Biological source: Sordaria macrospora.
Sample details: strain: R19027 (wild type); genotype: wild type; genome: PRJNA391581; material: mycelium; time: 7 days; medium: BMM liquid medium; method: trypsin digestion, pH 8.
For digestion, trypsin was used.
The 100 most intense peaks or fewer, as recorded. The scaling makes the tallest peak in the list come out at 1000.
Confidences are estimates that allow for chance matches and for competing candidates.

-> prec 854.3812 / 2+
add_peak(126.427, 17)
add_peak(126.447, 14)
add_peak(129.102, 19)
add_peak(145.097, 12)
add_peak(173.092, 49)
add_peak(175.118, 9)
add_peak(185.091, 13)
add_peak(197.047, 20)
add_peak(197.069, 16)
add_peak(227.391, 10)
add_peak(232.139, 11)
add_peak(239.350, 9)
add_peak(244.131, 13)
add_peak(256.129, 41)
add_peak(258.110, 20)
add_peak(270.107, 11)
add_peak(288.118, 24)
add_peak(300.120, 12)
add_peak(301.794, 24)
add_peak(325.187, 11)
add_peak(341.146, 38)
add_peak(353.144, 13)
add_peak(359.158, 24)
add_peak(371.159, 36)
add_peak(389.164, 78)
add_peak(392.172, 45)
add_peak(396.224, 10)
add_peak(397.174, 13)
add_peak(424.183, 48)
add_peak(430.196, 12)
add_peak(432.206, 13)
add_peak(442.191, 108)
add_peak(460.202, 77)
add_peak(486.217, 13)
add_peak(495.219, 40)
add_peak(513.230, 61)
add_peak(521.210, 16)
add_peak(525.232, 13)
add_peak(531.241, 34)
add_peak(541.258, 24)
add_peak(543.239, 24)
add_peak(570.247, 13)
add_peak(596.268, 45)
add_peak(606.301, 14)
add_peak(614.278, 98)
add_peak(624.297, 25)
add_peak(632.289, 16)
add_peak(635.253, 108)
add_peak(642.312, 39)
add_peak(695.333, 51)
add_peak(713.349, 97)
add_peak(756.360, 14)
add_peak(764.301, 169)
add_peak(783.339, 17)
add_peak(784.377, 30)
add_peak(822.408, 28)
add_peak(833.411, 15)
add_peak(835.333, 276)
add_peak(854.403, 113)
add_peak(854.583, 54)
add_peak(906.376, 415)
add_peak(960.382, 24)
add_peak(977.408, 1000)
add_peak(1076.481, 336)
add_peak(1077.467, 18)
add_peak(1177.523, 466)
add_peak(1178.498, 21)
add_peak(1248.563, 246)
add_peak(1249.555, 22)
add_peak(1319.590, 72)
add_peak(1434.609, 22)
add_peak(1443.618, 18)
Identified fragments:
y9: 977.408
y11: 1177.523
y8: 906.376
y10: 1076.481
y7: 835.333
y12: 1248.563
y6: 764.301
b5-H2O: 442.191
y5: 635.253
b7-H2O: 614.278
b8-H2O: 713.349
b4: 389.164
b5: 460.202
y13: 1319.590
b6-H2O: 513.230
b2: 173.092
y3: 392.172
b3-H2O: 256.129
b4-H2O: 371.159
b6: 531.241
b9-H2O: 784.377
y9-NH3: 960.382
int. TDA: 288.118
y14: 1434.609
int. DAA: 258.110
b7: 632.289
y4: 521.210
a5: 432.206
int. AAT: 244.131
a2: 145.097
y2: 232.139
int. TDA-H2O: 270.107
y1: 175.118
Sequences that fit:
1. ATTDAATVAAAENEC(cam)GR (confidence 0.99)
Modifications: carbamidomethylation on C15; Theoretical neutral mass: 1706.7530 Da; Matched intensity: 81%; Cleavages seen: 15 of 16; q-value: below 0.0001; Protein match: Acetylserotonin methytransferase-like protein (SMACR_02863, A0A8S8ZQ15); Neutral mass: 1706.748 Da